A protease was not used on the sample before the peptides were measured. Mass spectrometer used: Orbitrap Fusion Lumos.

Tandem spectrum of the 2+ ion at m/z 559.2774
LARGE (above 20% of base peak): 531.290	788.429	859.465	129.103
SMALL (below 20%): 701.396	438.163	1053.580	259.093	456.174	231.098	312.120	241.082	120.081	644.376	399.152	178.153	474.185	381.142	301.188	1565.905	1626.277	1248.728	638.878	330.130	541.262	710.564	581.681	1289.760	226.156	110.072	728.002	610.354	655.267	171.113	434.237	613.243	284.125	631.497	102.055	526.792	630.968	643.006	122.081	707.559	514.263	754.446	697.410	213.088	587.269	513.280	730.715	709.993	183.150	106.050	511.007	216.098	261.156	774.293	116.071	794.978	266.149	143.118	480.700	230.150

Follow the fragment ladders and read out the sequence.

The precursor, m/z 559.2774 with charge state 2+, has neutral mass 1116.540 Da.

y ladder as read from the C-terminus, with water plus a proton (19.018) as the base:
y? 434.237: +415.219 = a gap that this step does not resolve
y? 531.290: +97.053 = P
y? 644.376: +113.086 = L/I
y? 701.396: +57.020 = G
y? 788.429: +87.033 = S
y? 859.465: +71.036 = A
Between the last y ion and the whole peptide (MH+): 258.08 = tentatively E + E

b series from the N-terminal end, starting value H+ (1.007):
b2 259.093: +258.086 = tentatively E + E
b3 330.130: +71.037 = A
b5 474.185: +144.055 = maybe G + S; order not shown
b6 587.269: +113.084 = L/I

From these steps alone: [258.086 Da]ASGLP[415.219 Da]. Any L could be I.

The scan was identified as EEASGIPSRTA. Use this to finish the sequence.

- EE: calculated 258.085, observed 258.086
- SRTA: calculated 415.218, observed 415.219
Its calculated mass is 1116.541 Da, and the precursor gives 1116.540.

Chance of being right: 99%
Ions assigned: 434.237 -> y4 | 531.290 -> y5 | 266.149 -> y5²⁺ | 644.376 -> y6 | 701.396 -> y7 | 788.429 -> y8 | 859.465 -> y9 | 259.093 -> b2 | 330.130 -> b3 | 474.185 -> b5 | 587.269 -> b6 | 513.280 -> y5-H2O | 514.263 -> y5-NH3 | 241.082 -> b2-H2O | 312.120 -> b3-H2O | 399.152 -> b4-H2O | 456.174 -> b5-H2O | 102.055 -> a1 | 231.098 -> a2 | 143.118 -> internal-GI-CO | 171.113 -> internal-GI | 216.098 -> internal-ASG